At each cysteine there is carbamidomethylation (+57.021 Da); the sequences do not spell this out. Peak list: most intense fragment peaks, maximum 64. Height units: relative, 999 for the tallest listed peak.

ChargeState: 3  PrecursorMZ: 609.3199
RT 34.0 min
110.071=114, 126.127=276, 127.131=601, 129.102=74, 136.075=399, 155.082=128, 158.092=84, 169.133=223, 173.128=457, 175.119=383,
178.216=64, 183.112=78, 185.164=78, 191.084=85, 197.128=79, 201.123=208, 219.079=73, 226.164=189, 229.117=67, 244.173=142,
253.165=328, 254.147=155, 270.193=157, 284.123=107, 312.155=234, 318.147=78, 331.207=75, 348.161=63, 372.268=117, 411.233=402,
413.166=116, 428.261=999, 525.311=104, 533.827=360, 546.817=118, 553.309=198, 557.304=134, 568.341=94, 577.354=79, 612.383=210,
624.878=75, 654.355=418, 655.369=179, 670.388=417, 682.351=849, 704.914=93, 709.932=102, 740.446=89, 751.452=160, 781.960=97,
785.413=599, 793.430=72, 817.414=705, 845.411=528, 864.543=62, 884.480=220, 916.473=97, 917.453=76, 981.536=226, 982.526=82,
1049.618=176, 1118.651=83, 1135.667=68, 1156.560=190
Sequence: LRPGEEYPVDLEPGVR
Conf.: 99%
Molecular formula: C81H128N22O26
Termini: one end was not made by the enzyme
Residues the ladder does not order: L1-R2, P3-E5, G14-V15
Fragment ions: 136.075 is Y immonium | 155.082 is internal-PG | 158.092 is y1-NH3+ | 169.133 is internal-PV-CO | 175.119 is y1+ | 197.128 is internal-PV | 201.123 is internal-DL-CO | 229.117 is internal-DL | 253.165 is b2-NH3+ | 270.193 is b2+ | 284.123 is internal-PGE | 312.155 is internal-PVD | 331.207 is y3+ | 411.233 is y4-NH3+ | 413.166 is internal-PGEE | 428.261 is y4+ | 525.311 is a5+ | 553.309 is b5+ | 557.304 is y5+ | 654.355 is a6+ | 670.388 is y6+ | 682.351 is b6+ | 785.413 is y7+ | 817.414 is b15-H2O++ | 845.411 is b7+ | 884.480 is y8+ | 981.536 is y9+ | 1156.560 is b10+

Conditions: Species of origin: Actinosynnema pretiosum. Digested with trypsin. How were the spectra acquired? On Orbitrap Fusion Lumos, using HCD.